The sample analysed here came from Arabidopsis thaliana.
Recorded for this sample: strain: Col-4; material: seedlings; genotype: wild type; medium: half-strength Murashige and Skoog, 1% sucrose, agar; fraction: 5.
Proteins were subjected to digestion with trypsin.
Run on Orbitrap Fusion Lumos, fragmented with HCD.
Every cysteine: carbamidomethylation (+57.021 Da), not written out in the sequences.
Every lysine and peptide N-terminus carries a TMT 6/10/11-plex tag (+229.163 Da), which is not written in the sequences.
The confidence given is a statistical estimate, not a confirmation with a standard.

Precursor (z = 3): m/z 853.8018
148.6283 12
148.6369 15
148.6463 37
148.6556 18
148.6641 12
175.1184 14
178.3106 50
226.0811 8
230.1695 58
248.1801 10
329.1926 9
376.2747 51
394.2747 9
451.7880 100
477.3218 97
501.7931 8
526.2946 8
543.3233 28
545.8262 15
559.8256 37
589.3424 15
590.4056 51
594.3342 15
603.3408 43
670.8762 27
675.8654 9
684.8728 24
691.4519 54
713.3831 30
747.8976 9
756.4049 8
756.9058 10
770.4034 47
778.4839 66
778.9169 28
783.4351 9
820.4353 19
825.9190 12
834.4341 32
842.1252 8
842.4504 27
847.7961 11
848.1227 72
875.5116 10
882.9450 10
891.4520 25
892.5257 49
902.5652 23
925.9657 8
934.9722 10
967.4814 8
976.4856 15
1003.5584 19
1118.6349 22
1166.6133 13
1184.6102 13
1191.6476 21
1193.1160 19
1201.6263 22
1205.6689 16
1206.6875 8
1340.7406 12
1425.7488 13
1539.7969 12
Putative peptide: SKLDSESYGNQNSTITK
Confidence in the match: 0.99
Elemental formula: C101[13C]12H186N25[15N]3O38
Monoisotopic mass: 2558.3796 Da
Bonds covered: 13 of 16
Precursor neutral mass: 2558.384 Da
Order not shown by the fragments: S1-L3, S5-E6
Marked peaks: 376.2747 (y1 +K), 477.3218 (y2 +T), 590.4056 (y3 +I), 691.4519 (y4 +T), 778.4839 (y5 +S), 892.5257 (y6 +N), 1191.6476 (y9 +GNQ), 394.2747 (b3++ +SKL), 902.5652 (b4 +D), 451.7880 (b4++), 1118.6349 (b6 +SE), 559.8256 (b6++), 1205.6689 (b7 +S), 603.3408 (b7++), 684.8728 (b8++ +Y), 1425.7488 (b9 +G), 713.3831 (b9++), 1539.7969 (b10 +N), 770.4034 (b10++), 834.4341 (b11++ +Q), 891.4520 (b12++ +N), 934.9722 (b13++ +S), 1003.5584 (y7-NH3), 501.7931 (y7-H2O++), 594.3342 (b7-H2O++), 675.8654 (b8-H2O++), 825.9190 (b11-NH3++), 882.9450 (b12-NH3++), 925.9657 (b13-H2O++), 976.4856 (b14-H2O++), 847.7961 (parent-H2O+++), 848.1227 (parent-NH3+++), 230.1695 (cleaved tag)